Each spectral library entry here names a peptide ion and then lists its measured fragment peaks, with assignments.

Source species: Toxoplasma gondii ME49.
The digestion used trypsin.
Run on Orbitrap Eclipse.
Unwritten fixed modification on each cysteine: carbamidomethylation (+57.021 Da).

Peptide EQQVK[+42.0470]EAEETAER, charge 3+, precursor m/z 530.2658
(99.883,3)
(101.071,5) imm Q
(102.055,13) a1
(115.362,3)
(115.475,3)
(119.100,3)
(129.065,11)
(129.102,24)
(158.548,5)
(175.119,19) y1
(195.076,5)
(232.098,5)
(240.097,23) b2-H2O
(300.191,8) int. K[+42.0470]E
(302.165,6)
(319.187,6) b5-H2O²⁺
(351.130,9)
(368.156,23) b3-H2O
(375.197,9) y3
(438.568,5)
(476.247,24) y4
(481.246,6)
(521.784,9)
(543.774,7) y9-H2O²⁺
(552.782,22) y9²⁺
(602.317,44) y10²⁺
(605.289,27) y5
(616.347,6)
(620.347,5)
(657.335,12) y11-H2O²⁺
(666.346,100) y11²⁺
(716.321,6) y6-H2O
(721.864,9) y12-NH3²⁺
(730.369,7) y12²⁺
(734.334,24) y6
(766.410,11) b6-H2O
(799.244,6)
(805.367,9) y7
(818.403,32)
(837.447,10) b7-H2O
(931.485,14)
(934.409,6) y8
(966.483,5) b8-H2O
ID confidence: 0.90